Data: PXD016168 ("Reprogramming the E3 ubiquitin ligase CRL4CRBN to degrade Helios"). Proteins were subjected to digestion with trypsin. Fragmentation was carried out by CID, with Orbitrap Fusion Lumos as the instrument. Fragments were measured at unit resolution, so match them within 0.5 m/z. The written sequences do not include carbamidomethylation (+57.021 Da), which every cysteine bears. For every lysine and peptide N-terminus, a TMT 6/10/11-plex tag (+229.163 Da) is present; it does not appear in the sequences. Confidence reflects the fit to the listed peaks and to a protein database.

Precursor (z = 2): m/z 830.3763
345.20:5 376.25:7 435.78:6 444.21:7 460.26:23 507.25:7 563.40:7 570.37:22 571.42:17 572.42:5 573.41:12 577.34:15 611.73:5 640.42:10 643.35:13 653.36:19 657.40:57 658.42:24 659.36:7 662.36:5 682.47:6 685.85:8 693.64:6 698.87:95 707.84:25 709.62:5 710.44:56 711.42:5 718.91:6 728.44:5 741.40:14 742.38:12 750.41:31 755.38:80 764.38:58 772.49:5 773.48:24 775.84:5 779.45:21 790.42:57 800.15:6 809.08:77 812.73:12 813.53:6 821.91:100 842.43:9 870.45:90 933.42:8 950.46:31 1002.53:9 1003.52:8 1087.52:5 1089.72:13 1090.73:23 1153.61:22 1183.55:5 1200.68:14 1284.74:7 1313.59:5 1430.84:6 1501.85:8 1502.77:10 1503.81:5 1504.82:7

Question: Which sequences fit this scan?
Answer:
  DDLHCPWCTLN	0.99

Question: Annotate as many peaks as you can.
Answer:
  345.20 b1
  435.78 b5(2+)
  460.26 b2
  507.25 y4
  573.41 b3
  577.34 b7(2+)
  657.40 b8(2+)
  682.47 a4
  707.84 b9(2+)
  710.44 b4
  711.42 b4 M+1
  764.38 b10(2+)
  772.49 y6-H2O
  773.48 y6-NH3
  790.42 y6
  842.43 a5
  870.45 b5
  933.42 y7-NH3
  950.46 y7
  1087.52 y8
  1153.61 b7
  1183.55 y9-NH3
  1200.68 y9
  1313.59 b8

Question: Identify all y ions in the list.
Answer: y4, y6, y7, y8 and y9.

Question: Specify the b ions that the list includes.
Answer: b1, b2, b3, b4, b5, b7, b8, b9 and b10.